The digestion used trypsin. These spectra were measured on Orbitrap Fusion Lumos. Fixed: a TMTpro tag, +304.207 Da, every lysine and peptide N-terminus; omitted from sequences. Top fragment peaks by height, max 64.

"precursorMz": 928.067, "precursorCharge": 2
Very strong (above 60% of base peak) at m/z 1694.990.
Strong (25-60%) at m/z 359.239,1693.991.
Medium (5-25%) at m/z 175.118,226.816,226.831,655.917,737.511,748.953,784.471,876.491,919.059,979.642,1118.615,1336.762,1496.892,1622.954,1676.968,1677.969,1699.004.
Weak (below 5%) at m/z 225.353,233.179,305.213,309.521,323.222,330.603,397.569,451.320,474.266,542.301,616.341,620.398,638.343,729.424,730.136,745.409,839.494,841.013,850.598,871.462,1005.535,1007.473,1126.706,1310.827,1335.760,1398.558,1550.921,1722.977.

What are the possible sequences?
#1 KLEFLAADALR (99%)

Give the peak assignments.
359.239 [y3], 748.953 [b8++], 175.118 [y1], 1496.892 [b8], 784.471 [b9++], 737.511 [b1], 876.491 [y8], 1118.615 [y10], 919.059 [prec-H2O++], 979.642 [b3], 655.917 [b6++], 620.398 [b5++], 1310.827 [b6], 1126.706 [b4], 1005.535 [y9], 850.598 [b2], 616.341 [y6], 305.213 [tag ion], 729.424 [y7], 474.266 [y4], 841.013 [b10++]

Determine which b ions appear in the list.
b1, b2, b3, b4, b5, b6, b8, b9 and b10.

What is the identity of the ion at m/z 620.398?
The signal at m/z 620.398 is annotated b5++: the first 5 residues (KLEFL), charge 2+.

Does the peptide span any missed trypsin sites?
1 left uncut: after K1.